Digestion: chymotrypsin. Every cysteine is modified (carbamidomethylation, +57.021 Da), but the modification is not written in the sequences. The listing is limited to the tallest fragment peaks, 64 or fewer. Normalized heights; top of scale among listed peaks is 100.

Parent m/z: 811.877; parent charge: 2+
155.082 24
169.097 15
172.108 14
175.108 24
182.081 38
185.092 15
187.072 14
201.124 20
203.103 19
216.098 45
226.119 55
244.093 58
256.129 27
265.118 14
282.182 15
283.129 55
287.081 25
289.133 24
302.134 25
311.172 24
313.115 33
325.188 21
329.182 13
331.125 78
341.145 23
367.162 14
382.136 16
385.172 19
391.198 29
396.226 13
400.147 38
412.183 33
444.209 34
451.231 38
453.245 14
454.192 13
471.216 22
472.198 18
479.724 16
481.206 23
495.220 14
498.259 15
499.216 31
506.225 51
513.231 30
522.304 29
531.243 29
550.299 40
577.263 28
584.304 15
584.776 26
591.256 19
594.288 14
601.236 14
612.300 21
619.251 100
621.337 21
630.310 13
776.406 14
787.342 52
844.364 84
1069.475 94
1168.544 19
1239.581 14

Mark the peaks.
182.081 -> y1 +Y; 283.129 -> y2 +T; 619.251 -> b6; 787.342 -> b8 +PA; 844.364 -> b9 +G; 471.216 -> b10^2+ +P; 1069.475 -> b11 +Q; 1168.544 -> b12 +V; 584.776 -> b12^2+; 1239.581 -> b13 +A; 265.118 -> y2-18; 287.081 -> b3-18; 472.198 -> b5-18; 601.236 -> b6-18; 385.172 -> b8-18^2+; 591.256 -> a6; 226.119 -> internal PAG; 325.188 -> internal PQV; 396.226 -> internal PQVA; 451.231 -> internal PAGPQ; 550.299 -> internal PAGPQV

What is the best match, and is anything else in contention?
GSCKGEPAGPQVATTY
P(correct): 99%
Runners-up: -